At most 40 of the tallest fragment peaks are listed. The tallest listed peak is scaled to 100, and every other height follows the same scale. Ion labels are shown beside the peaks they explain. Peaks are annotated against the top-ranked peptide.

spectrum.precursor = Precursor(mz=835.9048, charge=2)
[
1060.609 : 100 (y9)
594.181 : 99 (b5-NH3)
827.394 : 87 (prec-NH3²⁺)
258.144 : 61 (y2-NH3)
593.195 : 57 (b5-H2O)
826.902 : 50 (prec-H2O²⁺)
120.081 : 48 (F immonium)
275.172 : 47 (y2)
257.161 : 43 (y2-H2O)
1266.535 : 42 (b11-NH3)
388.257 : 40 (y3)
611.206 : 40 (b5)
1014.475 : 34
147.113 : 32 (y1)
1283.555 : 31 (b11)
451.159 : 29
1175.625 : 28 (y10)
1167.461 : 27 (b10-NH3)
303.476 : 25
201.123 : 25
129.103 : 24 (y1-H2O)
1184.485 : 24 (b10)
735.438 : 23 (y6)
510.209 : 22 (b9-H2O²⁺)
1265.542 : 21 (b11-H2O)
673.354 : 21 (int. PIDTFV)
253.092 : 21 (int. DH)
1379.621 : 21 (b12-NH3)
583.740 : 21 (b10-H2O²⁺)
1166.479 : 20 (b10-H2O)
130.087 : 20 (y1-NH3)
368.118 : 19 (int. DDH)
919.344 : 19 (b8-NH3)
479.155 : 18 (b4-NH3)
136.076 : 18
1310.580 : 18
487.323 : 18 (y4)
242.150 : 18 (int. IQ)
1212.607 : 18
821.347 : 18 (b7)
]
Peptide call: QDDHDPIDTFVIQK
P(correct): 99%
Lower-ranked matches: none in contention
Modifications: none | Molecular formula: C73H111N19O26 | Theoretical neutral mass: 1669.7948 Da | Precursor error: +0.2 ppm | Bonds covered: 8 of 13 | Protein: Activity-regulated cytoskeleton associated protein 1 (Arc1, Q7K1U0) | Protein positions: 137-150 | Protein's organism: Drosophila melanogaster

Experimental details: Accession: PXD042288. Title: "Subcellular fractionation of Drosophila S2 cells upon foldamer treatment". The sample was sourced from Drosophila melanogaster. Recorded for this sample: material: cultured cells; medium: Schneider's Drosophila medium; time: 48 h. Digested with trypsin. The spectra come from Q Exactive HF, and fragmentation was by HCD.